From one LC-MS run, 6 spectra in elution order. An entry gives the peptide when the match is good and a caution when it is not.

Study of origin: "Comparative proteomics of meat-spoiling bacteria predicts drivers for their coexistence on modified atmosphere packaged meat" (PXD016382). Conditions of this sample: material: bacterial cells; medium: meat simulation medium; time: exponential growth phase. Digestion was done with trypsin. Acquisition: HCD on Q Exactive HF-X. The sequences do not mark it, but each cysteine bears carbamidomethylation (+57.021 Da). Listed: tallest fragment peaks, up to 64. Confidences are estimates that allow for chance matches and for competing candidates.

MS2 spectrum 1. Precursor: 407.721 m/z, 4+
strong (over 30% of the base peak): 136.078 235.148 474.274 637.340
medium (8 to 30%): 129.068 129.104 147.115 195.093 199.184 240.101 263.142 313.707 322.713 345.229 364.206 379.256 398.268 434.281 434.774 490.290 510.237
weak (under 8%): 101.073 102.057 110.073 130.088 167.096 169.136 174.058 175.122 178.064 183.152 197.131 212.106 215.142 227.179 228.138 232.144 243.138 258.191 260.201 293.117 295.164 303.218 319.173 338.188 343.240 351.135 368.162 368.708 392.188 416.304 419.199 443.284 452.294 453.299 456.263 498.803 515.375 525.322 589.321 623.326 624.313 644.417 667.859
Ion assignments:
110.07  imm. H
129.10  a2
130.09  y1-NH3
147.12  y1
260.20  y2
368.71  y6-NH3++
667.86  y11++
Possible identities: {"VGHPICPNHNIEIK": 0.60}

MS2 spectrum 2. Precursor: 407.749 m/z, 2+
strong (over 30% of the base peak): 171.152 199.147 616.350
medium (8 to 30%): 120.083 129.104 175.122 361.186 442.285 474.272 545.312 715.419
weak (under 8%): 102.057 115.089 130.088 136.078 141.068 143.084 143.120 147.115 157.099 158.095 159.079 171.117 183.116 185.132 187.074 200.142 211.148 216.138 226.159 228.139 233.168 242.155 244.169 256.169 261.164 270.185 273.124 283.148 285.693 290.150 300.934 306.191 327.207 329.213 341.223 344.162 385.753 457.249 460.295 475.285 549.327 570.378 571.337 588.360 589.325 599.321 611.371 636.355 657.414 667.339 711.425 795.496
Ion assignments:
115.09  internal AA-CO
143.08  internal AA
143.12  internal VA-CO
158.10  y1-NH3
159.08  internal AD-CO
171.12  internal VA
171.15  a2
175.12  y1
185.13  internal AL
187.07  internal AD
199.15  b2
242.16  internal VAA
256.17  internal AAL
270.19  b3
273.12  y2-NH3
290.15  y2
327.21  internal AALA
341.22  b4
344.16  y3-NH3
361.19  y3
457.25  y4-NH3
474.27  y4
545.31  y5
599.32  y6-NH3
616.35  y6
715.42  y7
Possible identities: {"VVAALADR": 0.99}
Calculated mass: 813.4709 Da; Species: Brochothrix thermosphacta

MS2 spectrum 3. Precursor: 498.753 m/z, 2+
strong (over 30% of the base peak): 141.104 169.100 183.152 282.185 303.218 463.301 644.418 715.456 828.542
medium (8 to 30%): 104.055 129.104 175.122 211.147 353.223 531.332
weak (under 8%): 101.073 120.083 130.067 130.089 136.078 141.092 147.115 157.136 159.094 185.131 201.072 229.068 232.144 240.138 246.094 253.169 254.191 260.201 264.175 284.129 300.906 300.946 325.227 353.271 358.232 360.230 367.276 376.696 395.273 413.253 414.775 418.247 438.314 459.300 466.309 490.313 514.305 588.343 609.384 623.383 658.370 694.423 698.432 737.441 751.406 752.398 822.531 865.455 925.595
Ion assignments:
104.06  imm. M
129.10  y1-H2O
130.09  y1-NH3
136.08  imm. Y
147.12  y1
229.07  b2-NH3
246.09  b2
360.23  y3
459.30  y4
588.34  y5
751.41  y6
865.46  y7
Possible identities: {"MNYEVNVK": 0.90}
Calculated mass: 995.4746 Da

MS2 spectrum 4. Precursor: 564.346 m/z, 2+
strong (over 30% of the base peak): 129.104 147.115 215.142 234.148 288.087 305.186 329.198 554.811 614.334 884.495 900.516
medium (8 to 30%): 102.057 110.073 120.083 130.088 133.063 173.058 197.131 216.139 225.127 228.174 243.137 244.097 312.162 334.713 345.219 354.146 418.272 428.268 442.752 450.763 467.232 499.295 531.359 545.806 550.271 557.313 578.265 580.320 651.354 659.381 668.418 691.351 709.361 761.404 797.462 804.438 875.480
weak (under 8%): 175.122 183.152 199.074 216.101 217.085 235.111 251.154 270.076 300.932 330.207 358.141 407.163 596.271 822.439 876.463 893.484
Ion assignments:
130.09  y1-NH3
147.12  y1
228.17  b2
450.76  y8++
900.52  y8
Possible identities: {"VKPIESIVDK": 0.60}

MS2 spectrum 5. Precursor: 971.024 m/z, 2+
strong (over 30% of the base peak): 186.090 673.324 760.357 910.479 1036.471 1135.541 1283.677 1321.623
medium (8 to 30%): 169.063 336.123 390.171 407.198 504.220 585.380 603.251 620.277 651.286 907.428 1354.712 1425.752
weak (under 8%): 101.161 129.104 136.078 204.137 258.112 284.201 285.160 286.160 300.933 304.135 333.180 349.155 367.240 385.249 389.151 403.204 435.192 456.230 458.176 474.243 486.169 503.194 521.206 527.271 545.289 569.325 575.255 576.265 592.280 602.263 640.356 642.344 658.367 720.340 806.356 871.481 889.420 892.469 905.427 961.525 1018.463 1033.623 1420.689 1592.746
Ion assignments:
284.20  b3
367.24  b4-H2O
385.25  b4
569.33  b6-H2O
585.38  y5
640.36  b7-H2O
642.34  y12++
658.37  b7
871.48  y8
1283.68  y12
1354.71  y13
1425.75  y14
Possible identities: {"GIITMAAPSEVNGDSPIIR": 0.90}
Calculated mass: 1940.0037 Da
Another precursor seems to contribute: GQYGDVWVEFSPNEEGK [z=2] - b2 186.09, y2 204.14, y3 333.18, b3 349.16, b5 521.21, b6 620.28, y6 673.32, y7 760.36, b7 806.36, b8 905.43, y8 907.43, y9 1036.47, y10 1135.54, y11 1321.62, y12 1420.69, y14 1592.75

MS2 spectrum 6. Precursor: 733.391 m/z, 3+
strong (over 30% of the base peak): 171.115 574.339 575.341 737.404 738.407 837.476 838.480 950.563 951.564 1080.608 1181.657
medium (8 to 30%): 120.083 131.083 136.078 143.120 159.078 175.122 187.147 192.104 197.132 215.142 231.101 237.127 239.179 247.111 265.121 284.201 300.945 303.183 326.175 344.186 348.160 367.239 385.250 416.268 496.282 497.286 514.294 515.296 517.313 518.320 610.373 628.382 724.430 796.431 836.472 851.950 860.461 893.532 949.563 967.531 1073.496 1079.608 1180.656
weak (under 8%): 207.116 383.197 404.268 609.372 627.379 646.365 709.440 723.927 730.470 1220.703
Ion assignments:
136.08  imm. Y
175.12  y1
237.13  a2
247.11  b2-H2O
265.12  b2
348.16  b3-H2O
404.27  y3
646.37  y11++
730.47  y6
796.43  y13++
851.95  y14-NH3++
860.46  y14++
893.53  y7
967.53  y16++
1220.70  y10
Possible identities: {"YTTIQNWANNVYNLVTKR": 0.90}
Calculated mass: 2197.1280 Da; Species: Brochothrix thermosphacta
Another precursor seems to contribute: GLLTELVYGTIQR [z=2] - b2 171.12, b3 284.20, y2 303.18, b4 385.25, y3 416.27, b5 514.29, y4 517.31, y5 574.34, b6 627.38, y6 737.40, y7 836.47, y8 949.56